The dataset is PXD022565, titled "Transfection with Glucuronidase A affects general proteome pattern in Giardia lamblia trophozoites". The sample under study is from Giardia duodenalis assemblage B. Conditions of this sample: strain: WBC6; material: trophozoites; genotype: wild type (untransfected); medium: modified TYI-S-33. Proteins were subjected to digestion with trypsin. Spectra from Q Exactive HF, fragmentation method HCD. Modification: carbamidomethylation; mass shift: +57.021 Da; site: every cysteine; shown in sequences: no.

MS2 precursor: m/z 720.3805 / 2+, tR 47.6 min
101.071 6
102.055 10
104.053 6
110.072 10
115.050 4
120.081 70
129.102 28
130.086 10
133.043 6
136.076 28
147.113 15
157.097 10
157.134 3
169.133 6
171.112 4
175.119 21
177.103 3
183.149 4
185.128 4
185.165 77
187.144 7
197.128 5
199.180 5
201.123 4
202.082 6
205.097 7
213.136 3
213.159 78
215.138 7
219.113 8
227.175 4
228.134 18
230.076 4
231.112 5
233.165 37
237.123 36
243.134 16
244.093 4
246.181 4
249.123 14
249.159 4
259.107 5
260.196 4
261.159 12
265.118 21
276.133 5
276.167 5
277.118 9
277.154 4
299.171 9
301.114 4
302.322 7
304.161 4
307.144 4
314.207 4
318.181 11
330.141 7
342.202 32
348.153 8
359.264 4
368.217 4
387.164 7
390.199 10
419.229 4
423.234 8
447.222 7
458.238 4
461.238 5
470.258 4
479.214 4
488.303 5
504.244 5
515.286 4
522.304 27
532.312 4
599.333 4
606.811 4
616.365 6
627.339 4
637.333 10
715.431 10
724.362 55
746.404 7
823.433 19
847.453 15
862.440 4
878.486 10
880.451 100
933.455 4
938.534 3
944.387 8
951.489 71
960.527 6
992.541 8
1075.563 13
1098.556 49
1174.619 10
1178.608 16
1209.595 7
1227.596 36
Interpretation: VLEFAGVSDVFTR (0.99)
PTMs: none | Elemental formula: C66H102N16O20 | Error: +0.6 ppm | Bond coverage: 11 of 12 | Measured neutral mass: 1438.746 Da
Interpreted peaks: imm(E) 102.06 | imm(F) 120.08 | GV-CO internal 129.10 | GV internal 157.10 | y1 175.12 | a2 185.17 | b2 213.16 | LE-CO internal 215.14 | FA internal 219.11 | AGV internal 228.13 | FT-H2O internal 231.11 | LE internal 243.13 | FT internal 249.12 | EF-H2O internal 259.11 | FAG internal 276.13 | y2 276.17 | EF internal 277.12 | a3 314.21 | b3 342.20 | EFA internal 348.15 | LEF internal 390.20 | y3 423.23 | LEFA internal 461.24 | y4 522.30 | y5 637.33 | y6 724.36 | y7 823.43 | y8-H2O 862.44 | y8 880.45 | y9 951.49 | y10 1098.56 | y11-H2O 1209.60 | y11 1227.60